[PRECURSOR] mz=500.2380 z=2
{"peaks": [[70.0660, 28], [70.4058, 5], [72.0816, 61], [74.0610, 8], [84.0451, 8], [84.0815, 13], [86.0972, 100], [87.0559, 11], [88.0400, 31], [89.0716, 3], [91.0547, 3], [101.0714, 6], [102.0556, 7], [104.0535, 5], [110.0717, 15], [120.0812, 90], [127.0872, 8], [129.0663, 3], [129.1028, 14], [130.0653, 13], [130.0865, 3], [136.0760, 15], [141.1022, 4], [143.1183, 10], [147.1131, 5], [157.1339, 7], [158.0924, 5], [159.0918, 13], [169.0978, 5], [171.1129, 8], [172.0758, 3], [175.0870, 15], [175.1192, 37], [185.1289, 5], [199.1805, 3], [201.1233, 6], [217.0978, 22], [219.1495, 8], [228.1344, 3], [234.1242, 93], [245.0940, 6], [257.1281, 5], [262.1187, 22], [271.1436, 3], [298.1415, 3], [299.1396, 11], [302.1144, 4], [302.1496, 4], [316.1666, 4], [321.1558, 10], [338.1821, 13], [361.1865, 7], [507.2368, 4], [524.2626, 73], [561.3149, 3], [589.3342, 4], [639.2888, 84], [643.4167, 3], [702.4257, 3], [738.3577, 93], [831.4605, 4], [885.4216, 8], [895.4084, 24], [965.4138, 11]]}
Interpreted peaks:
ion	m/z
a2+	234.1242
y5+	738.3577
immonium F	120.0812
y4+	639.2888
y3+	524.2626
immonium V	72.0816
y1+	175.1192
immonium D	88.0400
b2+	262.1187
immonium Y	136.0760
immonium W	159.0918
y2+	338.1821
a1+	87.0559
y2-NH3+	321.1558
y6+	885.4216
b3+	361.1865
b2-NH3+	245.0940
y1-NH3+	158.0924
int(DW)	302.1144
y3-NH3+	507.2368
First choice: NFVDWYR (prob. 0.99)
PTMs: none
Precursor error: +0.4 ppm
Explained intensity: 61%
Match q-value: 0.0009
Residues the ladder does not order: none

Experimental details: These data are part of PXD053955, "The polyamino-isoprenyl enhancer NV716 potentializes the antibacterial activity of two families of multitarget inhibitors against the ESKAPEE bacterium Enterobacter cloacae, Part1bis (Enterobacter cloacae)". organism=Enterobacter cloacae. Experimental condition: strain: ATCC 23355; material: cell lysate; extract: streptavidin enrichment of click-labelled proteins. Proteolytic enzyme: trypsin. The peptides were measured on Q Exactive Plus. Multiply charged fragments may be listed at their singly charged m/z, since the data were charge-deconvoluted.